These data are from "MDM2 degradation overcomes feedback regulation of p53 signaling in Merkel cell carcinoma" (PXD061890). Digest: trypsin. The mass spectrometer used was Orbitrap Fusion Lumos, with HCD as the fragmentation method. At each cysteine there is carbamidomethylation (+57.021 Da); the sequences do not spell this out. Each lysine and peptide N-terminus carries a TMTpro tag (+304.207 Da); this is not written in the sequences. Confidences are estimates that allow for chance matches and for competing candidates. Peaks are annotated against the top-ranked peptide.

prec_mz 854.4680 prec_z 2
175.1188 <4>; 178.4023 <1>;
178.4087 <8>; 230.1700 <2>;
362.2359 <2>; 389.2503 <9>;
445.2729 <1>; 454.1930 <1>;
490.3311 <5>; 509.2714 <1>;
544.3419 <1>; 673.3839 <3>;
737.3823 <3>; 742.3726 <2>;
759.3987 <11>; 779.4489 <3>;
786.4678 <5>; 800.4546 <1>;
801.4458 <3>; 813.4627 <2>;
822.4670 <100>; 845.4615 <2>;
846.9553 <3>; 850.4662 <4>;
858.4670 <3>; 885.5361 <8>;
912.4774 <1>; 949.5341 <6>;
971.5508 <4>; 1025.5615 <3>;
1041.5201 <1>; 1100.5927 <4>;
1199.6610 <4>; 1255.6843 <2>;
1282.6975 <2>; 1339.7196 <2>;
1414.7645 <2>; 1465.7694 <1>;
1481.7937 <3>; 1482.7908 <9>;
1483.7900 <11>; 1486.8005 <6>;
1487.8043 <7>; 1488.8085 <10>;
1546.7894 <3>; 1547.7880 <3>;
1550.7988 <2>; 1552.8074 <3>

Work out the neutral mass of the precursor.
Mass (neutral) 1706.921 Da, computed as (m/z − 1.00728) × 2.

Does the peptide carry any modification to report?
Yes. On the peptide: oxidation on M2.

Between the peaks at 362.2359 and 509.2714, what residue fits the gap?
They sit 147.0355 apart, and that matches methionine (M) with oxidation (residue mass 147.0354).

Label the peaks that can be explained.
| m/z | ion |
|---|---|
| 175.1188 | y1 +R |
| 389.2503 | y3 +TL |
| 759.3987 | y7 |
| 858.4670 | y8 +V |
| 971.5508 | y9 +L |
| 1100.5927 | y10 +E |
| 1199.6610 | y11 +V |
| 362.2359 | b1 +G |
| 509.2714 | b2 +M(+15.99) |
| 737.3823 | b4 +VE |
| 850.4662 | b5 +L |
| 949.5341 | b6 +V |
| 742.3726 | y7-NH3 |
| 1282.6975 | y12-CH4SO |
| 445.2729 | b2-CH4SO |
| 544.3419 | b3-CH4SO |
| 673.3839 | b4-CH4SO |
| 786.4678 | b5-CH4SO |
| 885.5361 | b6-CH4SO |
| 1255.6843 | b10-CH4SO |
| 822.4670 | a5 |
| 845.4615 | p-H2O 2+ |

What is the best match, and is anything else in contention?
GM(+15.99)VELVPASDTLR
How sure: 0.99
Runners-up: -